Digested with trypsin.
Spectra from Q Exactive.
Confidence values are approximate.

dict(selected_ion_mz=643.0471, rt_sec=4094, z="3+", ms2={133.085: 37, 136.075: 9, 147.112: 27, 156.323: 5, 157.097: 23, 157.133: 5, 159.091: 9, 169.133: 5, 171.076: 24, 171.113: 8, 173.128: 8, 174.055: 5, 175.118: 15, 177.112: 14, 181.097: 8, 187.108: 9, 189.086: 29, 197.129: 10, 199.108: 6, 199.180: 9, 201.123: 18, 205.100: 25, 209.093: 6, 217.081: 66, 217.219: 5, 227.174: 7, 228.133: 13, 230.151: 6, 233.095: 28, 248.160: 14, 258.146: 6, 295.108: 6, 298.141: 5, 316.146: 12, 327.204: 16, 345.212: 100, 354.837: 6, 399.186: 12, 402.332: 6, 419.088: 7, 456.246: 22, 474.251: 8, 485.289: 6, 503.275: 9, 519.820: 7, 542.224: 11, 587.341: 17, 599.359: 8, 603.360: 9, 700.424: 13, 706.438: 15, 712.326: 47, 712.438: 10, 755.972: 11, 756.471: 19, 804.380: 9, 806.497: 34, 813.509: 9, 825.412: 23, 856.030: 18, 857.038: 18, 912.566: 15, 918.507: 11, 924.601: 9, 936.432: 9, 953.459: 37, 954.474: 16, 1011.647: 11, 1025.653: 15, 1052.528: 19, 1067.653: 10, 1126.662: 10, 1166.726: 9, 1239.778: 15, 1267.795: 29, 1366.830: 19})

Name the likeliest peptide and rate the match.
1) TDVTVVRFPVLILEPTK: 99%

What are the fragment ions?
147.112 y_1, 189.086 a_2, 217.081 b_2, 230.151 y_2-H2O, 248.160 y_2, 298.141 b_3-H2O, 316.146 b_3, 327.204 y_3-H2O, 345.212 y_3, 399.186 b_4-H2O, 456.246 y_4-H2O, 474.251 y_4, 587.341 y_5, 700.424 y_6, 706.438 y_12²⁺, 755.972 y_13²⁺, 756.471 y_13²⁺ M+1, 806.497 y_14²⁺, 813.509 y_7, 856.030 y_15²⁺, 912.566 y_8, 918.507 b_8